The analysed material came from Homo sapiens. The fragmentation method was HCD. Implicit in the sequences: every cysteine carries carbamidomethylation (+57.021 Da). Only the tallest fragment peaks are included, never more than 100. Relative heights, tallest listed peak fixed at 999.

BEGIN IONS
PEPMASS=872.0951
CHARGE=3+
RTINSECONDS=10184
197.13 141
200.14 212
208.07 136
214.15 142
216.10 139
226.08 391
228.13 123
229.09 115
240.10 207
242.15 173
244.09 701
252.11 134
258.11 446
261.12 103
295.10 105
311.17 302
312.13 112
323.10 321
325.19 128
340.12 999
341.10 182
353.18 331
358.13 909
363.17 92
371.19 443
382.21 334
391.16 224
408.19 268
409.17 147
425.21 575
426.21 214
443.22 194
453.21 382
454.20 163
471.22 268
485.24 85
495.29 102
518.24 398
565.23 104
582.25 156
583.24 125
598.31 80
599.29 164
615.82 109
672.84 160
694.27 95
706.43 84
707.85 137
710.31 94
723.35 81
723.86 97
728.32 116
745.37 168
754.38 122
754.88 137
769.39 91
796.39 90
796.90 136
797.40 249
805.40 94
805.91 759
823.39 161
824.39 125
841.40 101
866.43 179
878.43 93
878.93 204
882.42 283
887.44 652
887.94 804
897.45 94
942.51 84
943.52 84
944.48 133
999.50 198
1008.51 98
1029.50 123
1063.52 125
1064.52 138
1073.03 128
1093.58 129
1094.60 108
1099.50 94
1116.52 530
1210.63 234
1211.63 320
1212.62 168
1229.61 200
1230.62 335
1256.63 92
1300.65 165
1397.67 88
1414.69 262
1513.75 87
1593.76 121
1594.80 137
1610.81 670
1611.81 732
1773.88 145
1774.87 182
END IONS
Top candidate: ENNIEQIYPVNAISFHNIHNTF
Probability: 99%
Not ruled out: none
Modified residues: none; Molecular formula: C118H172N32O36; Calculated monoisotopic mass: 2613.2612 Da; From protein: Mitotic checkpoint protein BUB3 (BUB3, O43684); Position in protein: 228-249; Protein's organism: Homo sapiens; Neutral mass: 2613.263 Da; Order not shown by the fragments: E1-N2, E5-Q6, N17-I18, H19-F22
Assignments: y4 (518.24), y6 (745.37), y7 (882.42), y8 (1029.50), y9 (1116.52), y10 (1229.61), y11 (1300.65), y12 (1414.69), y12++ (707.85), y13 (1513.75), y14 (1610.81), y14++ (805.91), y15 (1773.88), y15++ (887.44), b2 (244.09), b3 (358.13), b4 (471.22), b6 (728.32), b7 (841.40), y3-H2O (363.17), y9-NH3 (1099.50), y12-NH3 (1397.67), y14-NH3 (1593.76), y14-H2O++ (796.90), y14-NH3++ (797.40), y15-H2O++ (878.43), y15-NH3++ (878.93), y17-NH3++ (999.50), y18-H2O++ (1063.52), b2-H2O (226.08), b3-H2O (340.12), b4-H2O (453.21), b4-NH3 (454.20), b5-H2O (582.25), b5-NH3 (583.24), b6-H2O (710.31), b7-H2O (823.39), b7-NH3 (824.39), a2 (216.10), a4 (443.22), internal-PV (197.13), internal-NI-CO (200.14), internal-QI-CO (214.15), internal-NI (228.13), internal-NN (229.09), internal-EQ-H2O (240.10), internal-QI (242.15), internal-HN (252.11), internal-EQ (258.11), internal-YP (261.12), internal-PVN (311.17), internal-IEQ-H2O (353.18), internal-IEQ (371.19), internal-PVNA (382.21), internal-NIEQ (485.24), internal-PVNAI (495.29), y15++ 13C (887.94), y14 13C (1611.81)